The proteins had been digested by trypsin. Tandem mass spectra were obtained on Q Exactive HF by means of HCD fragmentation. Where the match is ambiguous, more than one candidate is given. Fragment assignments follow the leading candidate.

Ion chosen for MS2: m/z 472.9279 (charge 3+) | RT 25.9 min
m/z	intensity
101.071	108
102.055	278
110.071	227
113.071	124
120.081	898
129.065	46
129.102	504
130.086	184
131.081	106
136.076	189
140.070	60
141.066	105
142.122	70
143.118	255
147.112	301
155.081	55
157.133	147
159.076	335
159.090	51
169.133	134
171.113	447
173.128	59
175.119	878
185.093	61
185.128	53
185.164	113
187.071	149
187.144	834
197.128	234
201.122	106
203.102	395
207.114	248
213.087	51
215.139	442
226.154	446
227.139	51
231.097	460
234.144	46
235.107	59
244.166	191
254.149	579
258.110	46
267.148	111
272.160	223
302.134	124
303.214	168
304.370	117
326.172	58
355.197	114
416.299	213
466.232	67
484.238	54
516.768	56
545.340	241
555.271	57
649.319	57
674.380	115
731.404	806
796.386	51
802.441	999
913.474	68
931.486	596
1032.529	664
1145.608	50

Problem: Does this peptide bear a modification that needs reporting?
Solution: No, none to report.

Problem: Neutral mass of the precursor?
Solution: 1415.762 Da, the result of (m/z minus 1.00728) times 3.

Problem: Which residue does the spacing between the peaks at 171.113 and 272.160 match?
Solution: Gap 101.047: threonine (T), residue mass 101.048.

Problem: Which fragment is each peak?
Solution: 802.441 = y7, 175.119 = y1, 187.144 = int TL-CO, 731.404 = y6, 1032.529 = y9, 931.486 = y8, 254.149 = b3-H2O, 231.097 = int TE, 171.113 = b2, 215.139 = int TL, 203.102 = int TE-CO, 159.076 = int GT, 102.055 = imm(E), 143.118 = a2, 545.340 = y4, 197.128 = int TL-H2O, 272.160 = b3, 416.299 = y3, 244.166 = a3, 303.214 = y2, 187.071 = int GE, 302.134 = int TEA, 674.380 = y5, 101.071 = int AG-CO, 131.081 = int GT-CO, 141.066 = int GT-H2O, 913.474 = y8-H2O, 516.768 = y9²⁺, 213.087 = int TE-H2O, 1145.608 = y10, 258.110 = int EAG, 129.065 = int AG

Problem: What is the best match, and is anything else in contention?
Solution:
#1 IGTLTEAGEELKR 99%

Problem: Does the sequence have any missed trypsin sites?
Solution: Count: 1. Location: after K12.

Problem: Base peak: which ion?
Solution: Ion: y7. m/z: 802.441. Corresponds to the last 7 residues (AGEELKR), charge 1+.